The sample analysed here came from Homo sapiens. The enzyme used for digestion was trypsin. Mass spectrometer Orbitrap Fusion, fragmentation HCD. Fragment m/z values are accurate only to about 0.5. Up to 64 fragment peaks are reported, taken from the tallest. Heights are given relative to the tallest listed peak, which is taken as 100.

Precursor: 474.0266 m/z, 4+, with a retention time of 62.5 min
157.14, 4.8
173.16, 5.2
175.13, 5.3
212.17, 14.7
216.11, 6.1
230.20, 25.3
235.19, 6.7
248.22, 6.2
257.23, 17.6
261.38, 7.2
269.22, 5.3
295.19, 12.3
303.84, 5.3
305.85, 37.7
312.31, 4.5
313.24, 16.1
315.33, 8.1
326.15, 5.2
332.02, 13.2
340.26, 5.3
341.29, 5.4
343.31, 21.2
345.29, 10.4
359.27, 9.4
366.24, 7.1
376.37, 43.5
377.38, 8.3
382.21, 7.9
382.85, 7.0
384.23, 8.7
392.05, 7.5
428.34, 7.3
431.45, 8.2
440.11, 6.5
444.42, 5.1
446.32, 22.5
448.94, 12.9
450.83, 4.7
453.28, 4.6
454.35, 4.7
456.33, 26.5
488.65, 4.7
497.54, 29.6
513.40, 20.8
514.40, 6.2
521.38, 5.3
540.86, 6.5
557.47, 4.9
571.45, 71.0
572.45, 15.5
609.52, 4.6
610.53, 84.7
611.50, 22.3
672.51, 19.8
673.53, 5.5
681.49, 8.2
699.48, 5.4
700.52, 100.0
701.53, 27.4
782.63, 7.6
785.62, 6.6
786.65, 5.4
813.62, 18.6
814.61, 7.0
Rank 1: (tmt)-LLDELSPNTAPHK(tmt)
Estimated probability: 0.99
PTMs: a TMT 6/10/11-plex tag on the N-terminus and a TMT 6/10/11-plex tag on K13 | Formula: C79[13C]8H143N19[15N]2O25 | Precursor mass error: -0.0 ppm | Explained intensity: 71% | Bond coverage: 12 of 12 | From protein: Ferrochelatase, mitochondrial (FECH, P22830) | Organism: Homo sapiens | Precursor neutral mass: 1892.077 Da | Order not shown by the fragments: none
Peak assignments:
157.14, 4.8 "unassigned"
173.16, 5.2 "unassigned"
175.13, 5.3 "unassigned"
212.17, 14.7 "unassigned"
216.11, 6.1 "unassigned"
230.20, 25.3 "unassigned"
235.19, 6.7 "unassigned"
248.22, 6.2 "unassigned"
257.23, 17.6 "y(2)++"
261.38, 7.2 "unassigned"
269.22, 5.3 "unassigned"
295.19, 12.3 "unassigned"
303.84, 5.3 "unassigned"
305.85, 37.7 "y(3)++"
312.31, 4.5 "unassigned"
313.24, 16.1 "unassigned"
315.33, 8.1 "a(1)+"
326.15, 5.2 "unassigned"
332.02, 13.2 "y(7)+++"
340.26, 5.3 "unassigned"
341.29, 5.4 "y(4)++"
343.31, 21.2 "b(1)+"
345.29, 10.4 "unassigned"
359.27, 9.4 "y(1)-NH3+"
366.24, 7.1 "unassigned"
376.37, 43.5 "y(1)+"
377.38, 8.3 "y(1)+ isotope"
382.21, 7.9 "unassigned"
382.85, 7.0 "unassigned"
384.23, 8.7 "unassigned"
392.05, 7.5 "unassigned"
428.34, 7.3 "a(2)+"
431.45, 8.2 "unassigned"
440.11, 6.5 "unassigned"
444.42, 5.1 "unassigned"
446.32, 22.5 "unassigned"
448.94, 12.9 "y(6)++"
450.83, 4.7 "b(6)++"
453.28, 4.6 "unassigned"
454.35, 4.7 "unassigned"
456.33, 26.5 "b(2)+"
488.65, 4.7 "unassigned"
497.54, 29.6 "y(7)++"
513.40, 20.8 "y(2)+"
514.40, 6.2 "y(2)+ isotope"
521.38, 5.3 "unassigned"
540.86, 6.5 "y(8)++"
557.47, 4.9 "unassigned"
571.45, 71.0 "b(3)+"
572.45, 15.5 "b(3)+ isotope"
609.52, 4.6 "unassigned"
610.53, 84.7 "y(3)+"
611.50, 22.3 "y(3)+ isotope"
672.51, 19.8 "a(4)+"
673.53, 5.5 "unassigned"
681.49, 8.2 "y(4)+"
699.48, 5.4 "unassigned"
700.52, 100.0 "b(4)+"
701.53, 27.4 "b(4)+ isotope"
782.63, 7.6 "y(5)+"
785.62, 6.6 "a(5)+"
786.65, 5.4 "unassigned"
813.62, 18.6 "b(5)+"
814.61, 7.0 "b(5)+ isotope"